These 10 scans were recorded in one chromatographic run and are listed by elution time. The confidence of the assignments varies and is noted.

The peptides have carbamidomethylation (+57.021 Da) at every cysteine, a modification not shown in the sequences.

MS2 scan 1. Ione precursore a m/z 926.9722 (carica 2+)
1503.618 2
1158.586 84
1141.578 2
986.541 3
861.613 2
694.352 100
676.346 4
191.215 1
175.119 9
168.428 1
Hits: no reliable match

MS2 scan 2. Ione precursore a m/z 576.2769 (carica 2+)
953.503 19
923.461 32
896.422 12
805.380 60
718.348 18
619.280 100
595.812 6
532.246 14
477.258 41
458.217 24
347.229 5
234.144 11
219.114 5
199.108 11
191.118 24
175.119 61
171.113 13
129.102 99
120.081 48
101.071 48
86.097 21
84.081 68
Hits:
1. FAQSVSGGNER (98%)
Elemental formula: C47H74N16O18 | Residues the ladder does not order: F1-A2, G7-E10
Ion assignments: [(619.280, "y(6)"), (175.119, "y(1)"), (805.380, "y(8)"), (101.071, "imm Q"), (120.081, "imm F"), (191.118, "a(2)"), (458.217, "y(9)-H2O++"), (718.348, "y(7)"), (532.246, "y(5)"), (219.114, "b(2)")]

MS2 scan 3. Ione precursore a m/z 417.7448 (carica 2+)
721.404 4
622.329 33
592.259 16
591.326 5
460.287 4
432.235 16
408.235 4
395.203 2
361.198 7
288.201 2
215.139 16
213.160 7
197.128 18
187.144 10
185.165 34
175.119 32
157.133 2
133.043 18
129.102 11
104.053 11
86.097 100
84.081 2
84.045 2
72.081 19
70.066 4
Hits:
1. IVNLGYR (15%)
2. LVNLGYR (15%)
3. IVNIGYR (15%)
The I/L forms fit the peaks equally well.
Ion assignments for the first candidate: [(86.097, "imm L/I"), (185.165, "a(2)"), (622.329, "y(5)"), (175.119, "y(1)"), (72.081, "imm V"), (361.198, "y(6)++"), (213.160, "b(2)"), (721.404, "y(6)"), (395.203, "y(3)")]

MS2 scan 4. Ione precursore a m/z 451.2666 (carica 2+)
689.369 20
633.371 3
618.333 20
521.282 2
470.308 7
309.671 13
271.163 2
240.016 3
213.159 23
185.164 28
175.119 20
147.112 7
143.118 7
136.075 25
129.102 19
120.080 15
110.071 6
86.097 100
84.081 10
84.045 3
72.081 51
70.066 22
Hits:
1. LVAPFAQR (75%)
Ion assignments: [(86.097, "imm L/I"), (72.081, "imm V"), (185.164, "a(2)"), (213.159, "b(2)"), (70.066, "imm P"), (618.333, "y(5)"), (175.119, "y(1)"), (689.369, "y(6)"), (120.080, "imm F"), (309.671, "y(5)++"), (84.045, "imm Q-NH3"), (521.282, "y(4)")]

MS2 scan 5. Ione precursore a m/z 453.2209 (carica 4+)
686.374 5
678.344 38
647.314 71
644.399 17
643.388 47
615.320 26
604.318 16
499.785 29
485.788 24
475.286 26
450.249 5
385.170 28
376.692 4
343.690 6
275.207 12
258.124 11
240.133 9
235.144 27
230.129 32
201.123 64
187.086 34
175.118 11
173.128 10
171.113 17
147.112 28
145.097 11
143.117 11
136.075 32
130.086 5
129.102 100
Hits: unknown

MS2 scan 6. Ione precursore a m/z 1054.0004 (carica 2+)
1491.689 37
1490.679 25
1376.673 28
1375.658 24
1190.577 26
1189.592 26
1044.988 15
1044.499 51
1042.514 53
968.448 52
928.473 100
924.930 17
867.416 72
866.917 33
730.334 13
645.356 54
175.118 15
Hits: not identified

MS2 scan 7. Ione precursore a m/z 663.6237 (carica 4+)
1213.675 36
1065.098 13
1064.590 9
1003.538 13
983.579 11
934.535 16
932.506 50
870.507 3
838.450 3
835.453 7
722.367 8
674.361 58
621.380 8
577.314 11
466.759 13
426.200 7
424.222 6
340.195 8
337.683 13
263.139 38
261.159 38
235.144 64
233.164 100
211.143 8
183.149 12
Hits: none found

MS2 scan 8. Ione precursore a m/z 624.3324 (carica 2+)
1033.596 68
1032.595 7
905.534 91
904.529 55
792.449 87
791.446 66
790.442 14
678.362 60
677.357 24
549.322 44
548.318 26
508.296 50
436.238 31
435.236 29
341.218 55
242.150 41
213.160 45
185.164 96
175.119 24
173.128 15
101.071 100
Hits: unassigned

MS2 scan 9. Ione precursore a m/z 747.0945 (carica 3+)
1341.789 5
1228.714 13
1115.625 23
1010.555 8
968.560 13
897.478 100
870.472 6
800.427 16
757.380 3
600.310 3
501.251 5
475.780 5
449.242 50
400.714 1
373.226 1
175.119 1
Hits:
1. KLMPQALSVFILPPSQEALR picked at isotope +1 (90%)
Elemental formula: C103H172N26O27S | Residues the ladder does not order: K1-M3, P4-V9, P14-L19
Ion assignments: [(897.478, "y(8)"), (449.242, "y(8)++"), (1115.625, "b(10)"), (800.427, "y(7)"), (1228.714, "b(11)"), (968.560, "b(9)"), (1010.555, "y(9)"), (475.780, "b(9)-H2O++"), (1341.789, "b(12)"), (400.714, "y(7)++"), (175.119, "y(1)"), (373.226, "b(3)")]

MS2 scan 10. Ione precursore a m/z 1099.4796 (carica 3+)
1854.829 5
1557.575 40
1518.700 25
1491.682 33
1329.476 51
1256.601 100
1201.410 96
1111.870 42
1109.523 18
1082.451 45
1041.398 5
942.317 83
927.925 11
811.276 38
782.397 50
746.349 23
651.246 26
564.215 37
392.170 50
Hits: unknown

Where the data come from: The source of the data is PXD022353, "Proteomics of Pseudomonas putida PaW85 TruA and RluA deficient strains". The material is from Pseudomonas putida KT2440. Proteins were digested with trypsin. The instrument used was LTQ Orbitrap XL.